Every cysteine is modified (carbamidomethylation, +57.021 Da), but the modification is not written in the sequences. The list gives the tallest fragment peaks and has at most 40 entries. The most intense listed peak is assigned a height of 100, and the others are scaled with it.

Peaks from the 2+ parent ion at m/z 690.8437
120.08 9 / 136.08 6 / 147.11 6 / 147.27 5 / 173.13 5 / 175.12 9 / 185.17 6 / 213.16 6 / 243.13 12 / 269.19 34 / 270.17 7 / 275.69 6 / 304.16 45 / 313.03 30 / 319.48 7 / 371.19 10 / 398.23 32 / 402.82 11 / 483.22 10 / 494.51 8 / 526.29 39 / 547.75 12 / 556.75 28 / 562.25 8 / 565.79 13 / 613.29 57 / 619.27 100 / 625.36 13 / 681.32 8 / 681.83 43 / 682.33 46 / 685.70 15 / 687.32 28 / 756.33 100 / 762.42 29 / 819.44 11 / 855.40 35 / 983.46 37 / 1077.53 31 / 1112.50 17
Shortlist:
- [Acetyl]-LLEQVHGEEER, very strong
Modified residues: acetylation on the N-terminus
Molecular formula: C58H93N17O22
Calculated mass: 1379.6681 Da
Share of listed intensity explained: 81%
Cleavages seen: 9 of 10
Precursor neutral mass: 1379.673 Da
Explained peaks: y1 175.12, int LE 243.13, b2 269.19, y2 304.16, int LEQ 371.19, b3 398.23, y8-H2O++ 483.22, b4 526.29, y9-H2O++ 547.75, y9++ 556.75, y4 562.25, y10++ 613.29, y5 619.27, b5 625.36, prec-H2O++ 681.83, prec-NH3++ 682.33, y6 756.33, b6 762.42, b7 819.44, y7 855.40, y8 983.46, b9 1077.53, y9 1112.50

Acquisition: The specimen is from Homo sapiens. Protein digestion was performed with trypsin. Fragmentation by HCD.